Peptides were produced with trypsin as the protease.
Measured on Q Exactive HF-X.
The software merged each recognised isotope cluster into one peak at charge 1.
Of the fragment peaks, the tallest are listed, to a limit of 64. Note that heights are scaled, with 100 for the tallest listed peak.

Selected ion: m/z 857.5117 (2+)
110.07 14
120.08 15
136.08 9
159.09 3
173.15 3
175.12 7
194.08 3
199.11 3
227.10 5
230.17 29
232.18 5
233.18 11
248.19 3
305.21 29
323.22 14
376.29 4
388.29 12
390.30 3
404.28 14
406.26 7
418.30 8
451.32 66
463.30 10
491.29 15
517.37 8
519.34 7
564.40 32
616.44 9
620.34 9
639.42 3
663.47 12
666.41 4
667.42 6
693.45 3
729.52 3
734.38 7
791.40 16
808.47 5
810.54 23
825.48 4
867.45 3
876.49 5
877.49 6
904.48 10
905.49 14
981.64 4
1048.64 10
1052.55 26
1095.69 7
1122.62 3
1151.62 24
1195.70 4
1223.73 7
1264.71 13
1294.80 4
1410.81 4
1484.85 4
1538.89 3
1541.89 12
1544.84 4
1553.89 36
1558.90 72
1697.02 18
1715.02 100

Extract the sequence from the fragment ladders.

From precursor m/z 857.5117 and charge 2+, the neutral mass comes to 1713.009 Da.

y ladder (C-terminus first), start = water + proton (19.018):
y1 451.32: +432.30 = K(+304.21)
y2 564.40: +113.08 = L/I
y3 663.47: +99.07 = V
y4 810.54: +147.07 = F
y 1223.73: +413.19 = an open gap
Taking the last y ion from MH+ leaves 490.29 = W with the terminal +304.21

We read the b series from the N-terminus, starting from a proton (1.007):
b1 491.29: +490.28 = W with the terminal +304.21
b2 620.34: +129.05 = E
b3 734.38: +114.04 = N
b4 791.40: +57.02 = G
b5 904.48: +113.08 = L/I

The sequence assigned to this spectrum is [TMTpro]-WENGIFVLK[TMTpro], and its computed mass is 1713.011 Da. Caveat: nothing in these steps tells L from I.

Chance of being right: 0.99
Fragment assignments: 120.08 Imm-F, 159.09 Imm-W, 305.21 cleaved tag, 451.32 y1, 463.30 a1, 491.29 b1, 564.40 y2, 620.34 b2, 663.47 y3, 734.38 b3, 791.40 b4, 810.54 y4, 876.49 a5, 904.48 b5, 1223.73 y8